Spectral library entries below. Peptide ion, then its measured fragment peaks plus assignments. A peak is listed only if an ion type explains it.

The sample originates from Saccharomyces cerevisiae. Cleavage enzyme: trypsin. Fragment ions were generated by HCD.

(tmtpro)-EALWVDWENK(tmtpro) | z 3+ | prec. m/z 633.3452
159.092: 100 immonium W
215.103: 3 internal VD
258.160: 2 internal WV-CO
274.119: 13 internal DW-CO
286.155: 1 internal WV
288.134: 2 internal WE-CO
302.113: 8 internal DW
305.214: 12 whole tag
316.129: 3 internal WE
401.182: 3 internal WVD
406.262: 2 a_1+
431.156: 1 internal DWE
432.234: 1 y_4-NH3++
434.258: 12 b_1+
451.320: 29 y_1+
477.300: 2 a_2+
505.295: 29 b_2+
547.349: 1 y_2-H2O+
548.337: 5 y_2-NH3+
565.363: 48 y_2+
590.383: 9 a_3+
618.379: 81 b_3+
676.396: 8 y_3-H2O+
677.385: 3 y_3-NH3+
694.406: 25 y_3+
776.463: 8 a_4+
804.457: 33 b_4+
880.483: 7 y_4+
903.525: 7 b_5+
904.529: 7 b_5+ isotope
978.492: 2 y_5-NH3+
995.510: 7 y_5+
1018.552: 32 b_6+
1019.555: 38 b_6+ isotope
P(correct): 90%

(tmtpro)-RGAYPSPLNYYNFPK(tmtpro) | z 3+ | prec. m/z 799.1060
120.081: 11 immonium F
136.076: 23 immonium Y
274.690: 21 y_2++
305.214: 24 whole tag
325.186: 12 internal PLN
451.320: 71 y_1+
468.765: 10 b_6++
517.293: 9 b_7++
548.373: 100 y_2+
573.834: 24 b_8++
630.855: 60 b_9++
695.441: 18 y_3+
712.386: 16 b_10++
712.889: 20 b_10++ isotope
793.919: 14 b_11++
809.491: 12 y_4+
850.938: 17 b_12++
851.441: 31 b_12++ isotope
908.530: 9 a_6+
919.495: 11 b_6-NH3+
936.526: 13 b_6+
972.549: 10 y_5+
1260.704: 23 b_9+
1586.840: 9 b_11+
P(correct): 99%

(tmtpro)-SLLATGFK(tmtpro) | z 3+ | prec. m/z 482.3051
120.081: 49 immonium F
141.066: 3 internal TG-H2O
145.097: 2 internal AT-CO
155.081: 5 internal AT-H2O
159.076: 3 internal TG
173.092: 2 internal AT
299.698: 9 y_2++
305.214: 11 whole tag
364.252: 2 a_1+
392.246: 31 b_1+
405.246: 2 y_5-H2O++
451.320: 100 y_1+
477.336: 12 a_2+
487.320: 9 b_2-H2O+
505.330: 92 b_2+
590.420: 11 a_3+
598.388: 33 y_2+
600.403: 2 b_3-H2O+
618.414: 81 b_3+
655.410: 33 y_3+
661.455: 3 a_4+
689.452: 35 b_4+
756.457: 10 y_4+
790.498: 3 b_5+
809.483: 4 y_5-H2O+
827.495: 3 y_5+
829.509: 4 b_6-H2O+
847.520: 7 b_6+
P(correct): 99%

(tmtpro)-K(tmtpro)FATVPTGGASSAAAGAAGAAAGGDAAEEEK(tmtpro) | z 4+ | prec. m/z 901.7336
271.139: 17 internal AAAG
301.113: 11 internal AGGD
451.320: 32 y_1+
528.838: 15 b_4++
578.373: 100 b_5++
580.363: 40 y_2+
677.422: 12 b_7++
705.934: 10 b_8++
709.407: 26 y_3+
734.445: 36 b_9++
769.963: 65 b_10++
804.471: 10 b_11-H2O++
813.479: 15 b_11++
838.447: 23 y_4+
847.989: 40 b_12-H2O++
856.995: 18 b_12++
883.508: 22 b_13-H2O++
892.514: 22 b_13++
909.483: 25 y_5+
928.032: 54 b_14++
963.551: 39 b_15++
980.520: 21 y_6+
992.058: 12 b_16++
1063.095: 12 b_18++
1152.569: 34 y_8+
1155.739: 30 b_5+
1209.592: 71 y_9+
1280.627: 35 y_10+
1351.667: 20 y_11+
P(correct): 99%

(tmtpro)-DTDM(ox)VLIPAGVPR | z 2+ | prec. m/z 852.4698
175.118: 2 y_1+
255.145: 7 y_2-NH3+
272.171: 7 y_2+
305.214: 4 whole tag
420.242: 7 b_1+
579.325: 3 y_6-NH3+
596.351: 13 y_6+
608.323: 3 a_3+
636.316: 9 b_3+
709.433: 2 y_7+
719.353: 3 b_4-CH4SO+
783.353: 2 b_4+
818.422: 6 b_5-CH4SO+
820.470: 100 p-CH4SO++
822.519: 3 y_8+
843.466: 2 p-H2O++
882.418: 4 b_5+
921.585: 4 y_9+
931.505: 11 b_6-CH4SO+
995.504: 4 b_6+
1004.624: 22 y_10-CH4SO+
1044.588: 10 b_7-CH4SO+
1068.622: 4 y_10+
1108.586: 5 b_7+
1119.654: 3 y_11-CH4SO+
1220.699: 17 y_12-CH4SO+
1284.699: 5 y_12+
P(correct): 99%

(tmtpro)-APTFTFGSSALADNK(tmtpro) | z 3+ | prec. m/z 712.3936
120.080: 89 immonium F
157.133: 6 internal AL-CO
185.128: 7 internal AL
205.096: 13 internal FG
221.128: 10 internal TF-CO
231.112: 10 internal TF-H2O
249.123: 11 internal TF
305.214: 33 whole tag
306.144: 12 internal TFG
376.251: 62 b_1+
451.320: 57 y_1+
548.337: 7 y_2-NH3+
556.341: 14 b_3-H2O+
565.362: 65 y_2+
574.352: 40 b_3+
663.362: 11 y_3-NH3+
680.389: 74 y_3+
693.424: 8 a_4+
703.412: 16 b_4-H2O+
721.419: 73 b_4+
734.401: 8 y_4-NH3+
751.426: 79 y_4+
804.456: 70 b_5-H2O+
822.467: 100 b_5+
864.510: 35 y_5+
935.546: 9 y_6+
951.526: 10 b_6-H2O+
969.534: 17 b_6+
1022.579: 6 y_7+
1026.555: 15 b_7+
1113.585: 6 b_8+
P(correct): 99%